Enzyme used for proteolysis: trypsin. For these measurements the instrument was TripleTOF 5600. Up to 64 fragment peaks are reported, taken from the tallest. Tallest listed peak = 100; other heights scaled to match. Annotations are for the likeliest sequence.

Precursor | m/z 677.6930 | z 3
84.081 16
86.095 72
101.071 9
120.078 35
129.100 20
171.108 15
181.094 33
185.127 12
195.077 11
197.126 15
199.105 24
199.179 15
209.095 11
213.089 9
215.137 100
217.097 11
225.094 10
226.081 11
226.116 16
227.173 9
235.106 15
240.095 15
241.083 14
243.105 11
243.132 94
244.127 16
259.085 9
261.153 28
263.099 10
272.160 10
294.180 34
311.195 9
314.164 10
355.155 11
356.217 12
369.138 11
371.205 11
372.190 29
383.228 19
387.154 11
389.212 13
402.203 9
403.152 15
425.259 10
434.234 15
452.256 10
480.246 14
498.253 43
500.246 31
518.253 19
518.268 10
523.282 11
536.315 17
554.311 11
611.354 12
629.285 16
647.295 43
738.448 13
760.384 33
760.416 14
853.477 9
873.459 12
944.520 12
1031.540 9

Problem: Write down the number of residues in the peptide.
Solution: It has 18 residues.

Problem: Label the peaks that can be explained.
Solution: [(261.15, "y2"), (389.21, "y3"), (518.25, "y4"), (647.30, "y5"), (760.38, "y6"), (873.46, "y7"), (944.52, "y8"), (1031.54, "y9"), (243.13, "b2"), (356.22, "b3"), (554.31, "b5"), (738.45, "b7"), (853.48, "b8"), (129.10, "y1-H2O"), (244.13, "y2-NH3"), (372.19, "y3-NH3"), (500.25, "y4-H2O"), (629.29, "y5-H2O"), (536.32, "b5-H2O"), (215.14, "a2"), (185.13, "int LA"), (199.11, "int PT"), (199.18, "int LL-CO"), (217.10, "int FS-H2O"), (227.17, "int LL"), (235.11, "int FS"), (243.11, "int QN"), (263.10, "int DF"), (272.16, "int SAL"), (383.23, "int PTLA"), (498.25, "int PTLAD"), (84.08, "imm K-NH3"), (86.10, "imm L/I"), (101.07, "imm Q"), (120.08, "imm F")]

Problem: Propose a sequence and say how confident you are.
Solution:
- LELPTLADFSALLEEQNK, probability 99%

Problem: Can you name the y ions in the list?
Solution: y2, y3, y4, y5, y6, y7, y8 and y9.